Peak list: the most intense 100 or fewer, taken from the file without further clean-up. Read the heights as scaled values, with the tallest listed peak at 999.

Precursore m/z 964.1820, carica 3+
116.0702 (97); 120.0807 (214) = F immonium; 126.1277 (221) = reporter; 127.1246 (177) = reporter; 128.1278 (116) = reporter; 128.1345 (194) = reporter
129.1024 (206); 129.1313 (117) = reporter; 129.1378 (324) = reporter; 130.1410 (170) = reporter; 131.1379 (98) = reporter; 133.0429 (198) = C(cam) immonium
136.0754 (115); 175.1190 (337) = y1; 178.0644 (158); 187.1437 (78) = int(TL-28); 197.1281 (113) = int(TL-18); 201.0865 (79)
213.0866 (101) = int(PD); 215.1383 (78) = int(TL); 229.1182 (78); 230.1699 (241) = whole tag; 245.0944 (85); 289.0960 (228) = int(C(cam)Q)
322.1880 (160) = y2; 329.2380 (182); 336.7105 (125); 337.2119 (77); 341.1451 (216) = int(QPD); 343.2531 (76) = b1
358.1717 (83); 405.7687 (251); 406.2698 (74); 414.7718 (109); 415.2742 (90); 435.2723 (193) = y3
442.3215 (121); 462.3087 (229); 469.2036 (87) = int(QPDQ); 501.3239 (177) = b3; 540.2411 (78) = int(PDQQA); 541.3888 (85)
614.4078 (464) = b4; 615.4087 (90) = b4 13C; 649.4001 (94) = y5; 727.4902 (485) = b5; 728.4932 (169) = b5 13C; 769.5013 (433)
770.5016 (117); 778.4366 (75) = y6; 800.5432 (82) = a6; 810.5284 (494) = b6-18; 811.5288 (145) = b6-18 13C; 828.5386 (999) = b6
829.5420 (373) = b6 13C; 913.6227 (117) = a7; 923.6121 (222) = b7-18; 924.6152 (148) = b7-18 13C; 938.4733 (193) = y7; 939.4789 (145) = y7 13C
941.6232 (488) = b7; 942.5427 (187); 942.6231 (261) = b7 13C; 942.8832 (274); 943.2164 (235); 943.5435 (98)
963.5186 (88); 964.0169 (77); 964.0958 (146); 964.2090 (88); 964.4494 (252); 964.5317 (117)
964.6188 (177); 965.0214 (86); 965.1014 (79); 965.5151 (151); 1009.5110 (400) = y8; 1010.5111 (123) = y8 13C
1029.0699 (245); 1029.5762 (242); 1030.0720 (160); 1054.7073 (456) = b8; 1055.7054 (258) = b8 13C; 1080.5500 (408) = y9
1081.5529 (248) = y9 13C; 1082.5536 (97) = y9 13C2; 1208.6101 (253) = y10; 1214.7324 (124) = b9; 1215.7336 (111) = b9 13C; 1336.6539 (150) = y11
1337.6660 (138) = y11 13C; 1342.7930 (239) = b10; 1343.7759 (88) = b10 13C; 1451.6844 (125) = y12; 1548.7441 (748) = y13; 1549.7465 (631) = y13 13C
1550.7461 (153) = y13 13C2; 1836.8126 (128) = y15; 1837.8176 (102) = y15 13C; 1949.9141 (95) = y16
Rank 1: (tmt)-LGTLLTIIC(cam)QPDQQAAC(cam)ETILFR (confident, 99%)
PTMs: a TMT 6/10/11-plex tag on the N-terminus, carbamidomethylation on C9 and carbamidomethylation on C17; Chemical formula: C124[13C]4H213N32[15N]O38S2; Order not fixed by the main ion series: G2-T3, T19-I20

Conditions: Organism(s): Synechococcus elongatus PCC 7942 = FACHB-805. The sample: strain: PCC 7942; time: dawn; extract: soluble supernatant fraction. Protease for the digest: trypsin. Instrument: Orbitrap Fusion Lumos; fragmentation: HCD.